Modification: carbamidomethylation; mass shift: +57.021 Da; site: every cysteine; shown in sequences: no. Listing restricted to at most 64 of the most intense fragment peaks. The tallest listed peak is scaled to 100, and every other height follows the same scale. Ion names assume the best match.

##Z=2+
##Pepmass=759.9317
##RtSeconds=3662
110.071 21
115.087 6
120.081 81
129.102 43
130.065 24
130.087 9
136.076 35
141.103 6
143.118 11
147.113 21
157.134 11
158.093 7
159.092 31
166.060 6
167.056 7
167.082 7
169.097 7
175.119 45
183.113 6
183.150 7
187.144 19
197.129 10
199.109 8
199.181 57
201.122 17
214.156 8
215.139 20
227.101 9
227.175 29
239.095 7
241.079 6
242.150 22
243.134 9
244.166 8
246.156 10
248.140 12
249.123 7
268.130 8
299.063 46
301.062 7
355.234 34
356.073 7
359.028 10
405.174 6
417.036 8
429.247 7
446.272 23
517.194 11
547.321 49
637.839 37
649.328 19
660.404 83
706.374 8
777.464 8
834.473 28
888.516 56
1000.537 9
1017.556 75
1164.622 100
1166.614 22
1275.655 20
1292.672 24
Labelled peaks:
y1 +R 175.12
y2 +A 246.16
y4 +TV 446.27
y5 +T 547.32
y6 +I 660.40
y8 +EV 888.52
y9 +E 1017.56
y10 +F 1164.62
b2 +LL 227.18
b3 +Q 355.23
y1-NH3 158.09
y4-NH3 429.25
y9-NH3 1000.54
y11-NH3 1275.66
y11-H2O^2+ 637.84
a2 199.18
internal TV-H2O 183.11
internal IT-CO 187.14
internal IT-H2O 197.13
internal TV 201.12
internal LQ-CO 214.16
internal IT 215.14
internal LQ 242.15
internal QFE 405.17
F immonium 120.08
Best candidate: LLQFEEVITTVAR (0.99)
PTMs: none
Monoisotopic mass: 1517.8453 Da
Mass error: +2.3 ppm
Backbone bonds with an ion: 9 of 12
Observed mass: 1517.849 Da

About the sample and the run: Digest: trypsin. Acquired on Q Exactive HF with HCD.